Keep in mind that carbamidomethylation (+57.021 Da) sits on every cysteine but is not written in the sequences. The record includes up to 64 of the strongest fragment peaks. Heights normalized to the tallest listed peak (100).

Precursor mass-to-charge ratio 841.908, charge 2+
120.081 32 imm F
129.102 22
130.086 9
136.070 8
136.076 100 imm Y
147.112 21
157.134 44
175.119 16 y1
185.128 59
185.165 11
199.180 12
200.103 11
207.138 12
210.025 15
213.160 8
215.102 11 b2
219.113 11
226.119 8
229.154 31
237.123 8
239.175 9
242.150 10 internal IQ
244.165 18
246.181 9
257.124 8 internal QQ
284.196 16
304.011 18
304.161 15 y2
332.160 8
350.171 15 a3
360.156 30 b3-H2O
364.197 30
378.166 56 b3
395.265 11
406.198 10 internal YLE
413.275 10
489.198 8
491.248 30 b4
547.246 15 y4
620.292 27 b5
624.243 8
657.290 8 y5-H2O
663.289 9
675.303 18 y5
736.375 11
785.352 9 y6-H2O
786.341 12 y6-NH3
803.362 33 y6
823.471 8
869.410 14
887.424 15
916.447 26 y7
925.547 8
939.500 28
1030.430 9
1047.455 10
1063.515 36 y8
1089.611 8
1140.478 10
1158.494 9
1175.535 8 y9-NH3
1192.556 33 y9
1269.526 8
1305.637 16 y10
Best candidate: [+42.0106]-ATYLEFIQQNEER
How sure: 99%
Matched intensity: 50%
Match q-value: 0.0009
Stretches of unproven order: A1-T2, N10-E11

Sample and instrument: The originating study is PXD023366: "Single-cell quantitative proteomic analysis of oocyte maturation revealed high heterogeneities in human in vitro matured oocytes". Source organism: Homo sapiens. Sample details: material: oocyte (single cell); time: metaphase II; treatment: in vitro maturation. The protease here was trypsin. MS2 spectra: HCD, acquired on Q Exactive HF.